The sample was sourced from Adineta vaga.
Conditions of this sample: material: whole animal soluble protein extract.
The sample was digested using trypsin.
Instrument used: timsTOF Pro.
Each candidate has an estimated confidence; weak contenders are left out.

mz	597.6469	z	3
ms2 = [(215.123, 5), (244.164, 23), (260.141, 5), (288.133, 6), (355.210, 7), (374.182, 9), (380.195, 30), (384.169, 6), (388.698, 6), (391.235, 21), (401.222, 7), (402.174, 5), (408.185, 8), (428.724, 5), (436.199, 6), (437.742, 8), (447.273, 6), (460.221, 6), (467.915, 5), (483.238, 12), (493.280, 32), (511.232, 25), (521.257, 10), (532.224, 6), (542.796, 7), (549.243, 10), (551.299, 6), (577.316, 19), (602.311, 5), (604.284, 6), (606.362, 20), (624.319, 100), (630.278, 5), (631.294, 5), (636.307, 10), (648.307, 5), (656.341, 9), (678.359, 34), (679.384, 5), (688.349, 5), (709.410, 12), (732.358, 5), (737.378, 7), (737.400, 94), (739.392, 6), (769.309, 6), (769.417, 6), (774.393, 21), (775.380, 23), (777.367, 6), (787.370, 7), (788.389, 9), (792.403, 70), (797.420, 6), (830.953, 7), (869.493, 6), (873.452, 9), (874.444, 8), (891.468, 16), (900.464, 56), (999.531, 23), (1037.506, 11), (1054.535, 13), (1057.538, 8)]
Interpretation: MLEHLIYVNTWFPK
Assignment confidence: confident
Not ruled out: none
PTMs: none | Mass error: -2.1 ppm | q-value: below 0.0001 | Order taken from the database: M1-H4, P13-K14
Fragment assignments: 244.164 y2, 260.141 int(TW-CO), 288.133 int(TW), 380.195 int(LEH), 384.169 int(NTW-H2O), 391.235 y3, 402.174 int(NTW), 483.238 a4, 493.280 int(LEHL), 511.232 b4, 549.243 int(NTWF), 577.316 y4, 624.319 b5, 678.359 y5, 709.410 a6, 737.400 b6, 774.393 b12^2, 775.380 y6-NH3, 792.403 y6, 873.452 y7-H2O, 874.444 y7-NH3, 891.468 y7, 900.464 b7, 999.531 b8, 1037.506 y8-NH3, 1054.535 y8